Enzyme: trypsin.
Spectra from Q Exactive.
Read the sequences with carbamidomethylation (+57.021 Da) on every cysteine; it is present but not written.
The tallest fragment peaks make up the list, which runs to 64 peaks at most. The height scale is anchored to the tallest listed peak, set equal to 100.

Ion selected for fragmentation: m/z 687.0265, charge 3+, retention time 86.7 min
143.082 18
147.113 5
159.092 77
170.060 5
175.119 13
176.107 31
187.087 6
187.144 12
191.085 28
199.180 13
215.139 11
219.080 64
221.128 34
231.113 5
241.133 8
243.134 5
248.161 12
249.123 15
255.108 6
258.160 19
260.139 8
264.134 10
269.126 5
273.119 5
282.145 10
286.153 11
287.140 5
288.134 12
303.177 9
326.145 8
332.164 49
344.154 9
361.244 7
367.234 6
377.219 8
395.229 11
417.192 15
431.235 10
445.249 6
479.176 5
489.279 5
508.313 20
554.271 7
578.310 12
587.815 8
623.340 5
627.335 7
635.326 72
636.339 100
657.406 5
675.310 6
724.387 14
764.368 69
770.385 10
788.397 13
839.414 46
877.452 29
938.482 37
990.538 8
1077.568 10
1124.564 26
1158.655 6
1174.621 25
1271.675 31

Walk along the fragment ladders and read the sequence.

The precursor is at m/z 687.0265, its charge is 3+, and its neutral mass is 2058.058 Da.

y ions read from the C-terminal end; the starting point is water plus a proton (19.018):
y1 175.119: +156.101 = R
y2 303.177: +128.058 = Q
y3 431.235: +128.058 = Q
y4 578.310: +147.075 = F
y5 635.326: +57.016 = G
y6 764.368: +129.042 = E
y7 877.452: +113.084 = L/I
y8 990.538: +113.086 = L/I
y9 1077.568: +87.030 = S
y10 1174.621: +97.053 = P
y11 1271.675: +97.054 = P
Interval from the last y ion to the full peptide (MH+): 787.39 = an unresolved gap

From the N-terminus, the b series, with one proton (1.007) as its origin:
b2 219.080: +218.073 = possibly A + M(+15.99), or M + S
b3 332.164: +113.084 = L/I
b4 445.249: +113.085 = L/I
b 788.397: +343.148 = an unresolved gap

From these steps alone: <gap 218.073>LL<gap 343.148>PPSLLEGFQQR. Any L could be I.

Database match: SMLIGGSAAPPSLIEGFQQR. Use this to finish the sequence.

218.073: SM, 218.073 by calculation
343.148: GGSAA, 343.149 by calculation
Peptide mass: 2058.057 Da (calculated).

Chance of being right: 0.99
Fragment assignments: 143.082 is int(AA) | 175.119 is y1 | 191.085 is a2 | 215.139 is int(IE-CO) | 219.080 is b2 | 243.134 is int(IE) | 264.134 is int(PPS-H2O) | 273.119 is int(GGSA) | 282.145 is int(PPS) | 286.153 is y2-NH3 | 303.177 is y2 | 332.164 is b3 | 395.229 is int(PPSL) | 431.235 is y3 | 445.249 is b4 | 578.310 is y4 | 587.815 is y10 2+ | 627.335 is y11-H2O 2+ | 635.326 is y5 | 636.339 is y11 2+ | 764.368 is y6 | 770.385 is b9-H2O | 788.397 is b9 | 877.452 is y7 | 990.538 is y8 | 1077.568 is y9 | 1174.621 is y10 | 1271.675 is y11
Looks chimeric with: FTWVDTDFLTK (2+), giving 147.113 is y1 | 248.161 is y2 | 249.123 is b2 | 361.244 is y3 | 508.313 is y4 | 623.340 is y5 | 724.387 is y6 | 839.414 is y7 | 938.482 is y8 | 1124.564 is y9